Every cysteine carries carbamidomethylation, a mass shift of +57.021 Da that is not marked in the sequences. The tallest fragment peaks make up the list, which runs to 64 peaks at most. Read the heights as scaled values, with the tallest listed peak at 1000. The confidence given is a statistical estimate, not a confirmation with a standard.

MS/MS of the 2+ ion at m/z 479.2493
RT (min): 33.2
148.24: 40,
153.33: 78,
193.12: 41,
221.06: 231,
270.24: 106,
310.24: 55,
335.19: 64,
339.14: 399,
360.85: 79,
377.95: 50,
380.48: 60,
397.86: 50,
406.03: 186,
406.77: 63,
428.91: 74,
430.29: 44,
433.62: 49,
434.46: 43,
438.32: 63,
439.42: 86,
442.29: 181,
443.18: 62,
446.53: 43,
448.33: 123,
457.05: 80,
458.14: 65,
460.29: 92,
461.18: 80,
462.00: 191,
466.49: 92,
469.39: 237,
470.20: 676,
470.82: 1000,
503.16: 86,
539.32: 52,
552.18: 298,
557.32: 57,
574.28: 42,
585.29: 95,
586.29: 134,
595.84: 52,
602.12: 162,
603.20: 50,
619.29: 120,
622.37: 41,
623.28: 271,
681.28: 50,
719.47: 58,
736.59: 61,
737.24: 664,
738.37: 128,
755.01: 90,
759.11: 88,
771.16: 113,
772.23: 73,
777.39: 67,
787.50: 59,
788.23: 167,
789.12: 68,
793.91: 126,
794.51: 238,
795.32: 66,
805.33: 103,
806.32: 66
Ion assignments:
339.14: y2
438.32: y3
552.18: y4
623.28: y5
737.24: y6
794.51: y7
221.06: b2
335.19: b3
406.03: b4
619.29: b6
805.33: b7
503.16: b5-NH3
602.12: b6-NH3
788.23: b7-NH3
193.12: a2
470.20: precursor-H2O++
603.20: b6-NH3 isotope
738.37: y6 isotope
789.12: b7-NH3 isotope
795.32: y7 isotope
806.32: b7 isotope
Leading candidate: YGNANVWK(+6) (near certain)
Molecular formula: C38[13C]6H62N12O12
Share of listed intensity explained: 49%

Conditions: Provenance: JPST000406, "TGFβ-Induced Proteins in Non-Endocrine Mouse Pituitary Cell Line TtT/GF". Organism(s): Mus musculus. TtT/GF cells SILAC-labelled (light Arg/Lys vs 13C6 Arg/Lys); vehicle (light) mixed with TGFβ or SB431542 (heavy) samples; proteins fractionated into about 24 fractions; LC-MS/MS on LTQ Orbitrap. Recorded for this sample: strain: TtT/GF; material: cultured cells; silac mix: vehicle (light) and SB431542 TGFβ receptor I inhibitor (heavy); fraction: fraction 21. Enzymatic digestion was performed using trypsin. The spectra were recorded on LTQ Orbitrap. Low-resolution MS/MS; allow 0.5 m/z on fragment masses.